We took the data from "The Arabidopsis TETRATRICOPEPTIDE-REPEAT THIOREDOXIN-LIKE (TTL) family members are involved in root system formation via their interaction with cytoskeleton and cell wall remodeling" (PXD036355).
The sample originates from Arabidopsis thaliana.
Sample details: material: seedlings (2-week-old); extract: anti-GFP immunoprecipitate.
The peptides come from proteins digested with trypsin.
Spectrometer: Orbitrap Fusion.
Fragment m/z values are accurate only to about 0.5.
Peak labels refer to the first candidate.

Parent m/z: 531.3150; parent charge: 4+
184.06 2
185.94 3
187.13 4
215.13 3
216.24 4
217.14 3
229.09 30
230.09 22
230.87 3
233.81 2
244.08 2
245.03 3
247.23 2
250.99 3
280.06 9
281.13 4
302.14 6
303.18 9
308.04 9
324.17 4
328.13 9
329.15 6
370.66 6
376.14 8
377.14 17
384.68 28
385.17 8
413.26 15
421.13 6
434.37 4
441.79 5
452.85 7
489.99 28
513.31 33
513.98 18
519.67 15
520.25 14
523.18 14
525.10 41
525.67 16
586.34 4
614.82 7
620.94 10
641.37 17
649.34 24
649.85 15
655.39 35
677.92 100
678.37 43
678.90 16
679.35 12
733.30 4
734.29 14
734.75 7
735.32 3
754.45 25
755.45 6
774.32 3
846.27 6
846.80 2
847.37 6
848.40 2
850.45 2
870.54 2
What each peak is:
513.98: y9^2+
620.94: y11^2+ +VD
649.34: y12^2+ +G
677.92: y13^2+ +G
734.29: y14^2+ +L
216.24: b2 +SK
655.39: b7
328.13: b7^2+
384.68: b8^2+ +L
413.26: b9^2+ +G
441.79: b10^2+ +G
Leading candidate: SKLAAAILGGVDNIWIKPGAK (very high, 99%)
Mods: none
Chemical formula: C98H164N26O26
Matched intensity: 33%
Bonds covered: 6 of 20
Measured neutral mass: 2121.231 Da
Order taken from the database: S1-K2, L3-I7, V11-D12, N13-K21